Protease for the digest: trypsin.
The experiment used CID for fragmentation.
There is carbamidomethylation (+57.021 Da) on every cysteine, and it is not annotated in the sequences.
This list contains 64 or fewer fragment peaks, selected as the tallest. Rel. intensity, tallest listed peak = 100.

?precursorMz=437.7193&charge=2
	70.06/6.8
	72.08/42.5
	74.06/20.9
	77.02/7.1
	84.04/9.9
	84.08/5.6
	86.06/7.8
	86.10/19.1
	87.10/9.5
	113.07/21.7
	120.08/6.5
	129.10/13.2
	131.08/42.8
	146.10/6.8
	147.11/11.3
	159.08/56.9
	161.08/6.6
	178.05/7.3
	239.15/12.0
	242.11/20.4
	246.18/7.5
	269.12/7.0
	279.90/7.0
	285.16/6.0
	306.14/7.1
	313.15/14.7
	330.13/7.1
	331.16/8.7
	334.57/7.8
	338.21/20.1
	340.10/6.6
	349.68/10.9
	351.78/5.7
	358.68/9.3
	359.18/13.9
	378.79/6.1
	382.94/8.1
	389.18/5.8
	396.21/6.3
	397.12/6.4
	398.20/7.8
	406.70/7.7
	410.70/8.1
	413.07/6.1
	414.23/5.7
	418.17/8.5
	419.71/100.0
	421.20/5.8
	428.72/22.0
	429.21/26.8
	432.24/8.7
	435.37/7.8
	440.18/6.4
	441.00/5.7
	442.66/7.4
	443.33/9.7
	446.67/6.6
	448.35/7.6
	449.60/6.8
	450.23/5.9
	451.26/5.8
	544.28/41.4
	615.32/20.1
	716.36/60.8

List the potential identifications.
{"GTTAFSYK": 0.90}

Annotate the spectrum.
ion	m/z
y1+	147.11
y4+	544.28
y5+	615.32
y6+	716.36
y6++	358.68
b2+	159.08
b4+	331.16
y6-H2O++	349.68
b3-H2O+	242.11
b4-H2O+	313.15
a2+	131.08
p-H2O++	428.72
p-NH3++	429.21
imm. T	74.06
imm. K-NH3	84.08
imm. F	120.08

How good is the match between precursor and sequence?
Error +0.9 ppm vs. calculated m/z 437.7189.

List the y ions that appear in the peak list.
y1, y4, y5 and y6.

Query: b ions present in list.
b2 and b4.